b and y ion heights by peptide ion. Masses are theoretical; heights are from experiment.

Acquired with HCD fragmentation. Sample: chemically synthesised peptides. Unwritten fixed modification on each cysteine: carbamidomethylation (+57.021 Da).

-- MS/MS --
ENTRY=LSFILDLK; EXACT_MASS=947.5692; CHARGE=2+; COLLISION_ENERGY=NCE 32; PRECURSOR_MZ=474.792
- 835.492 (100) <y7>
- 748.460 (95) <y6>
- 601.392 (59) <y5>
- 488.308 (69) <y4>
- 375.224 (39) <y3>
- 348.192 (29) <b3>
- 260.197 (90) <y2>
- 201.123 (67) <b2>
- 147.113 (35) <y1>

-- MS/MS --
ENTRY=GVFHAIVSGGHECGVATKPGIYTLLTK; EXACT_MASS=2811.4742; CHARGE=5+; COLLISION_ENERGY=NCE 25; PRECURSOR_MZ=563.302
- 1045.041 (1) <y20++>
- 1005.598 (11) <y9>
- 908.545 (1) <y8>
- 875.974 (2) <y16++>
- 811.453 (1) <y15++>
- 811.446 (1) <b8>
- 791.426 (7) <y23+++>
- 789.878 (1) <b16++>
- 767.747 (2) <y22+++>
- 754.359 (2) <b15++>
- 746.709 (1) <b22+++>
- 738.440 (2) <y6>
- 730.053 (22) <y21+++>
- 724.414 (7) <b7>
- 704.825 (6) <b14++>
- 702.927 (1) <y13++>
- 697.030 (100) <y20+++>
- 692.355 (2) <b21+++>
- 676.314 (2) <b13++>
- 668.019 (21) <y19+++>
- 653.392 (14) <y12++>
- 649.012 (3) <y18+++>
- 630.005 (2) <y17+++>
- 625.346 (41) <b6>
- 617.874 (2) <y11++>
- 596.299 (1) <b12++>
- 575.376 (3) <y5>
- 567.350 (2) <y10++>
- 512.262 (9) <b5>
- 503.303 (11) <y9++>
- 474.329 (1) <y4>
- 435.931 (1) <y12+++>
- 406.227 (2) <b8++>
- 369.723 (1) <y6++>
- 362.711 (3) <b7++>
- 361.245 (2) <y3>
- 313.176 (4) <b6++>
- 288.192 (1) <y5++>
- 248.160 (3) <y2>
- 157.097 (8) <b2>
- 147.113 (2) <y1>

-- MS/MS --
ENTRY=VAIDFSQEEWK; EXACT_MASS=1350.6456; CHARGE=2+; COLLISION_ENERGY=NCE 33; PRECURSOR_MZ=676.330
- 1252.584 (22) <y10>
- 1181.547 (46) <y9>
- 1068.463 (100) <y8>
- 953.436 (66) <y7>
- 806.368 (47) <y6>
- 719.336 (16) <y5>
- 591.277 (27) <y4>
- 462.235 (13) <y3>
- 399.224 (11) <b4>
- 333.192 (20) <y2>
- 284.197 (14) <b3>
- 171.113 (94) <b2>
- 147.113 (42) <y1>

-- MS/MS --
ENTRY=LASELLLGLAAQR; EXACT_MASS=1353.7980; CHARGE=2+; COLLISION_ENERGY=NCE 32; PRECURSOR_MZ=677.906
- 1170.684 (16) <y11>
- 1083.652 (8) <y10>
- 954.609 (23) <y9>
- 841.525 (51) <y8>
- 728.441 (72) <y7>
- 627.371 (9) <b6>
- 615.357 (100) <y6>
- 558.336 (14) <y5>
- 514.287 (13) <b5>
- 445.252 (21) <y4>
- 401.203 (15) <b4>
- 374.215 (12) <y3>
- 303.178 (6) <y2>
- 272.160 (6) <b3>
- 185.128 (19) <b2>
- 175.119 (14) <y1>

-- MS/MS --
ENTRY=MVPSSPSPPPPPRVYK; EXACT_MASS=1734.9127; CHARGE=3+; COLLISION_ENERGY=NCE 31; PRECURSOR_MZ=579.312
- 1234.694 (7) <y11>
- 1137.641 (6) <y10>
- 1050.609 (27) <y9>
- 953.557 (44) <y8>
- 856.504 (77) <y7>
- 759.451 (38) <y6>
- 753.409 (61) <y14++>
- 704.883 (9) <y13++>
- 662.398 (9) <y5>
- 661.367 (18) <y12++>
- 617.851 (16) <y11++>
- 569.324 (4) <y10++>
- 525.808 (100) <y9++>
- 477.282 (28) <y8++>
- 428.756 (20) <y7++>
- 380.229 (2) <y6++>
- 310.176 (1) <y2>
- 231.116 (25) <b2>
- 147.113 (2) <y1>